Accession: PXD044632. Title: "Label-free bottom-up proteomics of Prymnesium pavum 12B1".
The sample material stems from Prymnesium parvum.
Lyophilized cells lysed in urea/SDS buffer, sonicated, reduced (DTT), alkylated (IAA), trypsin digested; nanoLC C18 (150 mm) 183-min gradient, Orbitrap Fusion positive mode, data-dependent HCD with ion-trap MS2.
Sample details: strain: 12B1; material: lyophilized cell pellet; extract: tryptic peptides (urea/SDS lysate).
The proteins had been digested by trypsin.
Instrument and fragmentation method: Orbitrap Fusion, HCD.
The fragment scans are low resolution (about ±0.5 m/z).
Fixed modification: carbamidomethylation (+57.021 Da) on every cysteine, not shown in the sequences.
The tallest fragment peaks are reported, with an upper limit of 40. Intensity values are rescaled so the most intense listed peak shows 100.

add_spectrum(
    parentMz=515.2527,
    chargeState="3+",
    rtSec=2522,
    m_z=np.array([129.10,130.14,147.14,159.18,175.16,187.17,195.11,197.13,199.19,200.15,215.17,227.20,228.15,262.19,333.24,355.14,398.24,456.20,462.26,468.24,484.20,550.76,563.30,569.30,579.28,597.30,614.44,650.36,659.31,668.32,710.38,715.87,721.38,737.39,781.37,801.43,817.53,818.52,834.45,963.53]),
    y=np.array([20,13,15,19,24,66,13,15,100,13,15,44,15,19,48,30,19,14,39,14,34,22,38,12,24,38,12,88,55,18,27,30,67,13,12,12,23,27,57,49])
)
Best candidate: LLCGHELASTEASR 0.99
Monoisotopic mass: 1542.7460 Da | Precursor mass error: -6.3 ppm | Matched intensity: 63% | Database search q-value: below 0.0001 | Protein match: Uncharacterized protein (AB1Y20_004969, A0AB34J568) | Residues: 174-187 | Organism: Prymnesium parvum
Assignments: {"175.16": "y1", "199.19": "a2", "227.20": "b2", "262.19": "y2", "333.24": "y3", "462.26": "y4", "550.76": "y10^2", "563.30": "y5", "579.28": "y11^2", "597.30": "b11-H2O^2", "650.36": "y6", "659.31": "y12^2", "710.38": "b6", "715.87": "y13^2", "721.38": "y7", "834.45": "y8", "963.53": "y9"}